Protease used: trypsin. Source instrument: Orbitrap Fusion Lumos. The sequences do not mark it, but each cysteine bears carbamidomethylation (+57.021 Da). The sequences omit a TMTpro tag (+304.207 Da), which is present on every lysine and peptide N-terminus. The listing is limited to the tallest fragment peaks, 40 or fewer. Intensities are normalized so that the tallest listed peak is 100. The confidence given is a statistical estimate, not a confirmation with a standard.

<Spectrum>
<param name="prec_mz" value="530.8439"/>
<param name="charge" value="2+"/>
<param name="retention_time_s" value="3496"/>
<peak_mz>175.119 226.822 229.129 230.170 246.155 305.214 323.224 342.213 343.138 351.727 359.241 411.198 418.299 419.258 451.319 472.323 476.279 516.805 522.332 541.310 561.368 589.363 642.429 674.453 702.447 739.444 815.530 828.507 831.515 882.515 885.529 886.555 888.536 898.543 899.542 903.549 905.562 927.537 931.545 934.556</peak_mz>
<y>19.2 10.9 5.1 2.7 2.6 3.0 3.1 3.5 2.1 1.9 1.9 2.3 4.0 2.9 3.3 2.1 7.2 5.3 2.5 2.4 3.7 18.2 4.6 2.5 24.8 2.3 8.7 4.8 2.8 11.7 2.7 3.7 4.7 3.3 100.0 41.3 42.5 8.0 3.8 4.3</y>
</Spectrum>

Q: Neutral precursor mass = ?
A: 1059.673 Da, found by subtracting 1.00728 from the m/z and multiplying the difference by 2.

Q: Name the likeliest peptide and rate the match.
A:
1) NGLLLAR (0.99)

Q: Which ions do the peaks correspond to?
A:
175.119,y1
246.155,y2
359.241,y3
472.323,y4
642.429,y6
419.258,b1
476.279,b2
589.363,b3
702.447,b4
815.530,b5
229.129,y2-NH3
342.213,y3-NH3
561.368,a3
674.453,a4
522.332,prec-NH3²⁺
305.214,tag ion